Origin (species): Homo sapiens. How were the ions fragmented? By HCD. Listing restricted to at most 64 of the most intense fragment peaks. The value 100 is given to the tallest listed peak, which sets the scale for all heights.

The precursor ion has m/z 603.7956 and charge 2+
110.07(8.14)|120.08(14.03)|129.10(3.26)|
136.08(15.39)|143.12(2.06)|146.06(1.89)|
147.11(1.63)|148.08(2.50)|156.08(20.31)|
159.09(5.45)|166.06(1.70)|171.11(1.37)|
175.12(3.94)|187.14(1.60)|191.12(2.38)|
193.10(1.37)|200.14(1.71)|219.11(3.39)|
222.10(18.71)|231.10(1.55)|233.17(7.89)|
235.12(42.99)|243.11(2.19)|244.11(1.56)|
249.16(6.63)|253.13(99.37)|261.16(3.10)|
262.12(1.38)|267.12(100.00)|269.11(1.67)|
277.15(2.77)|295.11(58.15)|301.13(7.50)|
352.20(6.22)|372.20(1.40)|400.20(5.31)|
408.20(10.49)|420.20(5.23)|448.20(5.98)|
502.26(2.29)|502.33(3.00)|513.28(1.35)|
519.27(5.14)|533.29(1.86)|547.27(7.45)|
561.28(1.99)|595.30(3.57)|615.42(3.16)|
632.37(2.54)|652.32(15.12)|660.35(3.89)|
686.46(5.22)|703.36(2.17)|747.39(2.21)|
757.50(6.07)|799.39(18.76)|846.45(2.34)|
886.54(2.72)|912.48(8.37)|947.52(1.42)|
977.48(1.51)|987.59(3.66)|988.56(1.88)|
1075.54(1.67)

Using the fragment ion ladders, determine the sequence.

The precursor, m/z 603.7956 with charge state 2+, has neutral mass 1205.577 Da.

y series, C-terminal end first, starting from the mass of water plus a proton (19.018):
y1 156.08: +137.06 = H
y2 253.13: +97.05 = P
y3 352.20: +99.07 = V
y5 595.30: +243.10 = a gap, perhaps D + Q, or E + N, or G + W
y6 652.32: +57.02 = G
y7 799.39: +147.07 = F
y8 912.48: +113.09 = L/I
y9 1075.54: +163.06 = Y
Remaining mass between the last y ion and MH+: 131.04 = M

Here is the b series, read from the N-terminus and starting from a proton (1.007):
b2 295.11: +294.10 = a gap, perhaps F + M(+15.99), or M + Y
b3 408.20: +113.09 = L/I

Result: MYLFG[243.10 Da]VPH, incomplete where a mass is shown. Any L could be I.

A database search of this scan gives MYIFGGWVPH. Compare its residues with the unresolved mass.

GW accounts for the 243.10 gap (calc. 243.101).
The peptide's calculated mass is 1205.569 Da.

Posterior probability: 0.99
Assignments: 267.12 [a2] | 253.13 [y2] | 295.11 [b2] | 235.12 [y2-H2O] | 156.08 [y1] | 799.39 [y7] | 136.08 [imm Y] | 652.32 [y6] | 120.08 [imm F] | 408.20 [b3] | 912.48 [y8] | 110.07 [imm H] | 233.17 [int IF-CO] | 301.13 [int GGW] | 249.16 [int YI-CO] | 352.20 [y3] | 448.20 [int FGGW] | 159.09 [imm W] | 400.20 [y7(2+)] | 595.30 [y5] | 261.16 [int IF] | 277.15 [int YI] | 1075.54 [y9] | 244.11 [int GW] | 262.12 [int FGG]